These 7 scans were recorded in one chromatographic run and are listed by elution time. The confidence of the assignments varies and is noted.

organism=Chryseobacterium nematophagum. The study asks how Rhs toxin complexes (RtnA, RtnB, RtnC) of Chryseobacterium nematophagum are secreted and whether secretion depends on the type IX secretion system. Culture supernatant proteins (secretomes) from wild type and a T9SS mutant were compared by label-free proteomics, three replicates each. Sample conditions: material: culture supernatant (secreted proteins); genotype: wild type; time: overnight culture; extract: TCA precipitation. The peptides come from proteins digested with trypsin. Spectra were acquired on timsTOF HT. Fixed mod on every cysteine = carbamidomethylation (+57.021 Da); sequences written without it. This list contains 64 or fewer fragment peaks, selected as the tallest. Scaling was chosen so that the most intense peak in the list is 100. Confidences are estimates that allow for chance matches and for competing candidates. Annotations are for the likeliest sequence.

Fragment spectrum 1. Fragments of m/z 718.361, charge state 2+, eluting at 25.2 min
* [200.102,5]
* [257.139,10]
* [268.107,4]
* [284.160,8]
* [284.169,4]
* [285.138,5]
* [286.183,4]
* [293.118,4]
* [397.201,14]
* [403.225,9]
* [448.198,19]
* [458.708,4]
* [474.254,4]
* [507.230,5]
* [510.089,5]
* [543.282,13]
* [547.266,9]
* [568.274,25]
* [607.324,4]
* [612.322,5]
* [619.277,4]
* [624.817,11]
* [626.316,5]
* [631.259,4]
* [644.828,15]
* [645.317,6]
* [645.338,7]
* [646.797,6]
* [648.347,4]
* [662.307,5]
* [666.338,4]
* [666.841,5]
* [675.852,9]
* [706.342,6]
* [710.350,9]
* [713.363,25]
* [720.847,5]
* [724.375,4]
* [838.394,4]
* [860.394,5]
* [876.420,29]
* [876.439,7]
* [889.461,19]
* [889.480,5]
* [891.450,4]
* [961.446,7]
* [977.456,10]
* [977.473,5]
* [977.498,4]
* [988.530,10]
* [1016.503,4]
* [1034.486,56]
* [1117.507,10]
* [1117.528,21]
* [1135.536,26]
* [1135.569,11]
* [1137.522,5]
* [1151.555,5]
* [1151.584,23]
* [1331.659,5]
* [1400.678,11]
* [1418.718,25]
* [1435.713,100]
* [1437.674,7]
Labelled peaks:
889.461: y8+
988.530: y9+
1151.584: y10+
644.828: y11++
285.138: b2+
448.198: b3+
547.266: b4+
286.183: y2-NH3+
713.363: y6-H2O+
257.139: a2+
1435.713: precursor+
Top hit: FHYVSAEMPAKR, probability 90%

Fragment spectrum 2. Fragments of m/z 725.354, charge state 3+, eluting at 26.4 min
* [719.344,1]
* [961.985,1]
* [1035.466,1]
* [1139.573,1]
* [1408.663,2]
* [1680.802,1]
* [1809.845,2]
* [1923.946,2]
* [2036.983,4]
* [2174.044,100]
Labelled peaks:
1035.466: y11+
1408.663: y14+
1680.802: y17+
1809.845: y18+
961.985: y19++
2036.983: y20+
1139.573: b10+
719.344: precursor-H2O+++
2174.044: precursor+
Top hit: HNIESGKPYLGCSAGSNIGGR, probability 90%

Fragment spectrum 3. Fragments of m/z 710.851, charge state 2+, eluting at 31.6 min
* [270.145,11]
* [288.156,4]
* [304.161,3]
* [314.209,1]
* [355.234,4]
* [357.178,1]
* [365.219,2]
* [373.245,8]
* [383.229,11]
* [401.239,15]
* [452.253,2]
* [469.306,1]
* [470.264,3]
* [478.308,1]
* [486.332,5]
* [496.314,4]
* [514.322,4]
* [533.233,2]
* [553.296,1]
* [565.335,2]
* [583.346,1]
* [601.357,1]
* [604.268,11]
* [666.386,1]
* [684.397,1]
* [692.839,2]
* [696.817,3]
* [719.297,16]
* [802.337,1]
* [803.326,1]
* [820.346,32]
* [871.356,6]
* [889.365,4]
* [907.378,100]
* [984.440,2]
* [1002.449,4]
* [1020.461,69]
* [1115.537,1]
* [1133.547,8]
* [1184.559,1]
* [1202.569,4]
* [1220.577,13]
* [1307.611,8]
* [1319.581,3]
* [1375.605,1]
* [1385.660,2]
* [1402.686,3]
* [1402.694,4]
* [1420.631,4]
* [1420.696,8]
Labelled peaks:
304.161: y2+
533.233: y4+
604.268: y5+
719.297: y6+
820.346: y7+
907.378: y8+
1020.461: y9+
1133.547: y10+
1220.577: y11+
1307.611: y12+
288.156: b3+
401.239: b4+
514.322: b5+
601.357: b6+
802.337: y7-H2O+
803.326: y7-NH3+
889.365: y8-H2O+
1002.449: y9-H2O+
1115.537: y10-H2O+
1202.569: y11-H2O+
270.145: b3-H2O+
383.229: b4-H2O+
496.314: b5-H2O+
583.346: b6-H2O+
684.397: b7-H2O+
373.245: a4+
486.332: a5+
1420.696: precursor+
314.209: int(SIL)
Top hit: ISSILSTDANDER, probability 99%

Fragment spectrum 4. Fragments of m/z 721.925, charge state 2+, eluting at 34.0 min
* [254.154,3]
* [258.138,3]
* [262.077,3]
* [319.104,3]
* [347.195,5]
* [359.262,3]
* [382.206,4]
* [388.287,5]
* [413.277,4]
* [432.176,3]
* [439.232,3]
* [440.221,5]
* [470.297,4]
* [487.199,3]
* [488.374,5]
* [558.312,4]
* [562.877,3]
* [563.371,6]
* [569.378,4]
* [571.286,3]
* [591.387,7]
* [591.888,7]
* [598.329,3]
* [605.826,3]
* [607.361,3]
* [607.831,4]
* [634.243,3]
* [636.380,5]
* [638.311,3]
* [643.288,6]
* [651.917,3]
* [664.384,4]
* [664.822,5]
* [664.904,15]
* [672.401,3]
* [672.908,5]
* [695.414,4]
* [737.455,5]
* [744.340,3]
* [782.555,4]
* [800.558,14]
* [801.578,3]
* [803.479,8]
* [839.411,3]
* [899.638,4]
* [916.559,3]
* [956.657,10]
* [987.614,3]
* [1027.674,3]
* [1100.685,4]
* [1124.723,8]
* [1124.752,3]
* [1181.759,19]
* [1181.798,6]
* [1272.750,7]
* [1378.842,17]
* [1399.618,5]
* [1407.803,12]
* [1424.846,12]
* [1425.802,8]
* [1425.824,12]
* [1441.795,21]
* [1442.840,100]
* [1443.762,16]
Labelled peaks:
388.287: y3+
800.558: y7+
899.638: y8+
956.657: y9+
1027.674: y10+
1124.752: y11+
562.877: y11++
1181.759: y12+
591.387: y12++
664.904: y13++
319.104: b3+
487.199: b5+
643.288: b7+
744.340: b8+
782.555: y7-H2O+
839.411: b9-H2O+
1442.840: precursor+
413.277: int(VTLV)
591.888: y12++ iso1
Top hit: NM(ox)GPAGVTLVVIKK, probability 99%

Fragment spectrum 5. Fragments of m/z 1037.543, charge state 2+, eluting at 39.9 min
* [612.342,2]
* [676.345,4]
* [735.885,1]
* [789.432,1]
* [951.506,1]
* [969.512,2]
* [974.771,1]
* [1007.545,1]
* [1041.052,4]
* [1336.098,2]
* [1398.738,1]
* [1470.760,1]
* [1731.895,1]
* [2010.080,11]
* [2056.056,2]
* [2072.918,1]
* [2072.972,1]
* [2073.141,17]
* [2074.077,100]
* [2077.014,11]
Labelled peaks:
676.345: y6+
789.432: y7+
1731.895: y15+
951.506: y17++
969.512: b9+
1398.738: b13+
2074.077: precursor+
Top hit: TAAVYVNLHSTQIPSGLM(ox)R, probability 90%

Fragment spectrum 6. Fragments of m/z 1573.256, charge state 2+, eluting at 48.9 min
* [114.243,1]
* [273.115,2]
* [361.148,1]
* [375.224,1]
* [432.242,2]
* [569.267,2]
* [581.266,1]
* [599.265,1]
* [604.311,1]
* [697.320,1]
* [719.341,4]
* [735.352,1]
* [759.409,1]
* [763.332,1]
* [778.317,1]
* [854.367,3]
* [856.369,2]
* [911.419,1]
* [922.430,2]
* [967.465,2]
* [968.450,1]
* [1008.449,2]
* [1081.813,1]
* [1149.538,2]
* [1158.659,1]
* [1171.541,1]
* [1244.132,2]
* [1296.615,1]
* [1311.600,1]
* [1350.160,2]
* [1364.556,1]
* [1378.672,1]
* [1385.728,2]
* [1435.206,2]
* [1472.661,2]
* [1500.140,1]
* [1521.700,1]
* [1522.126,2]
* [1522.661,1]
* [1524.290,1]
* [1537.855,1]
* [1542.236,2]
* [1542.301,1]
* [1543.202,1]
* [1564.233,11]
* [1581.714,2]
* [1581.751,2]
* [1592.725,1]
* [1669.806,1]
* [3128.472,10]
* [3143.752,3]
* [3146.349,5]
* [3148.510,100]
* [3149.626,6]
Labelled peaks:
854.367: y7+
967.465: y8+
1435.206: y28++
604.311: b6+
719.341: b7+
1008.449: b10+
1581.751: b16+
1564.233: precursor-H2O++
Top hit: YINGGVDTTSSTNAVTPSQITALGM(ox)WDTTK, probability 60%; else something else, probability 40%
Apparently also in the isolation window: YTISSYNVGADPANGVQIFSTSDGNNVEVK, 2+, precursor 1573.75. Ions: y3+ 375.224, y7+ 759.409, b11+ 1171.541, y12+ 1296.615

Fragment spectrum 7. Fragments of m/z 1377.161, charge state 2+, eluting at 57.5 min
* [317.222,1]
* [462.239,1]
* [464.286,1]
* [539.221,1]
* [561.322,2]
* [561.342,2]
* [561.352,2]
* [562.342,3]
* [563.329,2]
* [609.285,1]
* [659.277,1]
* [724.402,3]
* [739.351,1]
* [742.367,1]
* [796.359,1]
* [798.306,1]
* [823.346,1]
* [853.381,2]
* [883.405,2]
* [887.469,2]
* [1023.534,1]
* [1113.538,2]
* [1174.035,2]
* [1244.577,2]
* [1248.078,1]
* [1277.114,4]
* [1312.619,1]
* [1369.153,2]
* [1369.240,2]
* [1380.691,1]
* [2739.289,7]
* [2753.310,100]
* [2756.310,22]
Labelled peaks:
317.222: y3+
464.286: y4+
561.342: y5+
724.402: y6+
887.469: y7+
1244.577: y10+
1277.114: y22++
739.351: b6+
796.359: b7+
883.405: b8+
1380.691: b13+
1113.538: y20-NH3++
2753.310: precursor+
Top hit: LSYFNNGSGVEVLEENNYYPFGLK, probability 90%